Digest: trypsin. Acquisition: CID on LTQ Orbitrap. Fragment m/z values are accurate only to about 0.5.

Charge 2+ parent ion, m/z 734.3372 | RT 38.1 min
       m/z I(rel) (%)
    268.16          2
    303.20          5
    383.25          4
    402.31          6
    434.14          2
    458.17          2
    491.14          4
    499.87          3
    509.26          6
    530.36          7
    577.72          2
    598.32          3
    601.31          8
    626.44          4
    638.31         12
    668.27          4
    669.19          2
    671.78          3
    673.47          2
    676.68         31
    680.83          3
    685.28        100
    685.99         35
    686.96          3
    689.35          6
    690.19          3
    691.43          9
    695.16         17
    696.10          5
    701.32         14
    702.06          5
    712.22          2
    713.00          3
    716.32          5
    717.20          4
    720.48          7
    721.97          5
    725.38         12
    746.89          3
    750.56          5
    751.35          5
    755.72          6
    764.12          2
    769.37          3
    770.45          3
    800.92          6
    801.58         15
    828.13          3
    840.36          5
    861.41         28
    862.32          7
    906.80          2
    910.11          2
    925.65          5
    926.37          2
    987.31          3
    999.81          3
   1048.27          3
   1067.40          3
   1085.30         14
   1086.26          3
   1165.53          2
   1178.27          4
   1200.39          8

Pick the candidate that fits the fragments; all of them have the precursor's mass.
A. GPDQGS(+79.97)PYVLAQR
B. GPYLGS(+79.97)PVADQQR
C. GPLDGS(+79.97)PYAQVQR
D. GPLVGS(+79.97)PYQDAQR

Choice C (GPLDGS(+79.97)PYAQVQR). The b and y ions that match come to 2 for A, 4 for B, 11 for C and 4 for D.

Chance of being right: 0.99
Matched peaks:
268.16: b3
303.20: y2
383.25: b4
402.31: y3
509.26: b6-H3PO4
530.36: y4
601.31: y5
685.28: parent-H3PO4²⁺
725.38: parent-H2O²⁺
769.37: b8-H3PO4
840.36: b9-H3PO4
861.41: y7
862.32: y7 iso1
1085.30: y9
1086.26: y9 iso1
1165.53: b11
1200.39: y10